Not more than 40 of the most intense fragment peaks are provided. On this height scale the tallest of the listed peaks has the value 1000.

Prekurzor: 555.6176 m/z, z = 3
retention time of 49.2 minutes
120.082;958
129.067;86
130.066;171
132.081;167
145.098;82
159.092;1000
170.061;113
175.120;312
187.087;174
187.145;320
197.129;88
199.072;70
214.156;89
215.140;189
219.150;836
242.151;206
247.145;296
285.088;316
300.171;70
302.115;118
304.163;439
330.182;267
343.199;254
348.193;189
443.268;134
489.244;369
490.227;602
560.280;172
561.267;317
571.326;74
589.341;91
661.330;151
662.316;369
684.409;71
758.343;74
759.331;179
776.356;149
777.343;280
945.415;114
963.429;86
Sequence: FVTLQIWDTAGQ[+0.9840]ER
Match probability: 98%
Lower-ranked matches: none close
Molecular formula: C75H113N19O24
Intensity explained: 80%
Source protein: Ras-related protein Rab-9B (RAB9B, Q9NP90)
Position in protein: 55-68
Species: Homo sapiens
Precursor neutral mass: 1663.831 Da
Residues whose order the peaks leave open: F1-V2, L4-Q5, G11-Q12
Assigned peaks:
175.120,y1
304.163,y2
490.227,y4
561.267,y5
662.316,y6
777.343,y7
963.429,y8
247.145,b2
348.193,b3
589.341,b5
759.331,y7-H2O
945.415,y8-H2O
330.182,b3-H2O
443.268,b4-H2O
571.326,b5-H2O
684.409,b6-H2O
219.150,a2
129.067,internal AG
187.145,internal TL-CO
197.129,internal TL-H2O
214.156,internal LQ-CO
215.140,internal TL
242.151,internal LQ
300.171,internal IW
302.115,internal WD
343.199,internal TLQ
120.082,imm(F)
159.092,imm(W)

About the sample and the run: The sample was taken from Homo sapiens. Cleavage enzyme: trypsin. Fragmentation type: HCD.